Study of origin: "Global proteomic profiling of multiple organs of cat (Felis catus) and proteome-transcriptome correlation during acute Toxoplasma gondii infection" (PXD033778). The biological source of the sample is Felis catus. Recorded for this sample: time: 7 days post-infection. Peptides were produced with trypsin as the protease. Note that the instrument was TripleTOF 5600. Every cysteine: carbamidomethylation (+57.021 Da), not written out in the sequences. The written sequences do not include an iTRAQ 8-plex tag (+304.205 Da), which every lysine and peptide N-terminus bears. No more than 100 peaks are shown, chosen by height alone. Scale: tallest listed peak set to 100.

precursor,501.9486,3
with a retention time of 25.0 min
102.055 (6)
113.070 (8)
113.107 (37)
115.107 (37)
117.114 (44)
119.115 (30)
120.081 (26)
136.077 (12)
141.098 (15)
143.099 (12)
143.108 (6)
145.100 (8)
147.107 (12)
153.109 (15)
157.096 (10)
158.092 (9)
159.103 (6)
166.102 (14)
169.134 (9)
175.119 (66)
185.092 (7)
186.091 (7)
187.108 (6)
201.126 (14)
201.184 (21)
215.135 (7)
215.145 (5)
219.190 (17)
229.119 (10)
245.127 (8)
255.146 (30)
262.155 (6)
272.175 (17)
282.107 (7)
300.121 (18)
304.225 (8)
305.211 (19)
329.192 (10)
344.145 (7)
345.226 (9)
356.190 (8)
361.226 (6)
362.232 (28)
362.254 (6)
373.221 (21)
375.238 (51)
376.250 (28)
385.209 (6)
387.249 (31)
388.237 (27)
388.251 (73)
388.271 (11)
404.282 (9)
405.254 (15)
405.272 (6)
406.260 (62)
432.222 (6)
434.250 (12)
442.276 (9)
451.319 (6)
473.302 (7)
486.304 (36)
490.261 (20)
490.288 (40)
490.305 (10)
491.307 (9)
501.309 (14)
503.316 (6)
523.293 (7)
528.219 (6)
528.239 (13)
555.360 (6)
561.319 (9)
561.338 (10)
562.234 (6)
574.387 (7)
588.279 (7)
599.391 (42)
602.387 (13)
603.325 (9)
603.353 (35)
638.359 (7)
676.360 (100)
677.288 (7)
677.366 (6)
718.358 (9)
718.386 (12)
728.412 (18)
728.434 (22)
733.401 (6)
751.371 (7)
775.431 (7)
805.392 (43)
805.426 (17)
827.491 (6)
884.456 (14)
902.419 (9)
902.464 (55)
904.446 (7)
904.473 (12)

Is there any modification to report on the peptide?
No reportable modification.

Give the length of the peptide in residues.
Number of residues: 11.

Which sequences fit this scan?
- TPVPSDIDISR - almost certain, 99%

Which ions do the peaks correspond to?
y1	175.12
b1	406.26
y8	902.46
y3	375.24
reporter	117.11
y7	805.39
reporter	113.11
reporter	115.11
y5	603.35
reporter	119.12
y4	490.26
internal PSD	300.12
y8-H2O	884.46
b3	602.39
y6	718.39
y1-NH3	158.09
y2-NH3	245.13
a3	574.39
internal DID	344.15
internal PSD-H2O	282.11
y2	262.16